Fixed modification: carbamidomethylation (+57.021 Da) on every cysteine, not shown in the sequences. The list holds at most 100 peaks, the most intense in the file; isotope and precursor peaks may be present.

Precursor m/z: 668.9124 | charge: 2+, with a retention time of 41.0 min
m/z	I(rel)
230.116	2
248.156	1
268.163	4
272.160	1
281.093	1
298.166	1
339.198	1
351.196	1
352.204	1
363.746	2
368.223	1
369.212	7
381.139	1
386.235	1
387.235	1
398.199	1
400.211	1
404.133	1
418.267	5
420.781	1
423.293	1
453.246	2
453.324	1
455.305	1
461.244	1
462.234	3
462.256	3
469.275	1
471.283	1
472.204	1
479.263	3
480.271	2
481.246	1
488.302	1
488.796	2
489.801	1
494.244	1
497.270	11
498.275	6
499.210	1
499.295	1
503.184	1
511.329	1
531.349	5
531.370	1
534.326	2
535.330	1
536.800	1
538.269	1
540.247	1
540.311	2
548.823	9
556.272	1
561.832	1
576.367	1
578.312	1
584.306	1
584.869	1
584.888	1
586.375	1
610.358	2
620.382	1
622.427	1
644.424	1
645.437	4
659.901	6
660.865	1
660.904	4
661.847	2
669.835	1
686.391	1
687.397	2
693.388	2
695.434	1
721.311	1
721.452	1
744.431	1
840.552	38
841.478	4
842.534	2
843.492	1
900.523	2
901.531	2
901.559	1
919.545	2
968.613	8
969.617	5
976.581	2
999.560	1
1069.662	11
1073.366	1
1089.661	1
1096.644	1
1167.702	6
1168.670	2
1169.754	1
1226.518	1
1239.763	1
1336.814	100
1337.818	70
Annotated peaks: 248.156 is y2, 418.267 is y4, 531.349 is y5, 644.424 is y6, 840.552 is y8, 420.781 is y8++, 968.613 is y9, 1069.662 is y10, 584.869 is y11++, 1239.763 is y12, 620.382 is y12++, 268.163 is b3, 369.212 is b4, 497.270 is b5, 693.388 is b7, 919.545 is b9, 976.581 is b10, 1089.661 is b11, 363.746 is y7-NH3++, 351.196 is b4-H2O, 479.263 is b5-H2O, 901.559 is b9-H2O, 469.275 is a5, 659.901 is precursor-H2O++, 1336.814 is precursor, 272.160 is int. AVT, 423.293 is int. PVLL, 480.271 is b5-H2O M+1, 498.275 is b5 M+1, 969.617 is y9 M+1, 1337.818 is precursor M+1
Putative peptide: PAVTQPVLLGITK - very strong
PTMs: none
Elemental formula: C62H109N15O17
Matched intensity: 73%
Bond coverage: 10 of 12
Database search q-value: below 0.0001
From protein: DNA-directed RNA polymerase subunit beta' (rpoC, Q9AAU1)
Protein positions: 1295-1307
Stretches of unproven order: P6-V7, T12-K13

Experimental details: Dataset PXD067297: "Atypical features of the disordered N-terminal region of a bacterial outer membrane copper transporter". Species sampled: Caulobacter vibrioides NA1000. Conditions of this sample: strain: NA1000; medium: PYE. Digest: trypsin. MS used: timsTOF Pro.